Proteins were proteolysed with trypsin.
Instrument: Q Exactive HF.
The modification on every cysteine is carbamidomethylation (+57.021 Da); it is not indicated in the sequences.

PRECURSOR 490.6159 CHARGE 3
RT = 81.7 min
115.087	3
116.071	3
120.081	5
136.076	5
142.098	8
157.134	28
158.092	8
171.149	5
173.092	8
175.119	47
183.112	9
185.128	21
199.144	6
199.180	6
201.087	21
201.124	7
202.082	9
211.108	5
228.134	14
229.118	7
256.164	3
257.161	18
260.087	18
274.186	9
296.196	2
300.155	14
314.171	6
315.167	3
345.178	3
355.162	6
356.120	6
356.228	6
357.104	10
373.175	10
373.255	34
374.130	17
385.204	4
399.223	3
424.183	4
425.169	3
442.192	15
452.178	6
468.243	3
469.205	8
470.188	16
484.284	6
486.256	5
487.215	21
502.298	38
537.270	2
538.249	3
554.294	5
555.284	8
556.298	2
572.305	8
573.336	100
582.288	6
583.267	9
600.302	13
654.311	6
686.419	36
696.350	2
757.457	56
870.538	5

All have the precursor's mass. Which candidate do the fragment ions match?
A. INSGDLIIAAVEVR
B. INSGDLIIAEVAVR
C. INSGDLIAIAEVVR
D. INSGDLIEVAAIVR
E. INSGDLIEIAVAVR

The answer is C. Matching b and y ions: 10 for A, 9 for B, 12 for C, 8 for D and 8 for E.

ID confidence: 99%
Identified fragments:
573.336  y5
757.457  y7
175.119  y1
502.298  y4
686.419  y6
373.255  y3
157.134  internal IA-CO
185.128  internal IA
201.087  internal AE
487.215  b5
257.161  y2-NH3
260.087  internal SGD
374.130  internal NSGD
470.188  b5-NH3
300.155  internal AEV
228.134  b2
600.302  b6
274.186  y2
202.082  internal NS
583.267  b6-NH3
173.092  internal AE-CO
158.092  y1-NH3
572.305  a6
469.205  b5-H2O
229.118  internal DL
201.124  internal DL-CO
582.288  b6-H2O
314.171  internal IAE
355.162  b4-NH3
356.228  y3-NH3
199.144  internal VV
484.284  y4-H2O
211.108  b2-NH3
870.538  y8
171.149  internal VV-CO
399.223  internal GDLI
256.164  internal AIA
315.167  b3
696.350  b7-NH3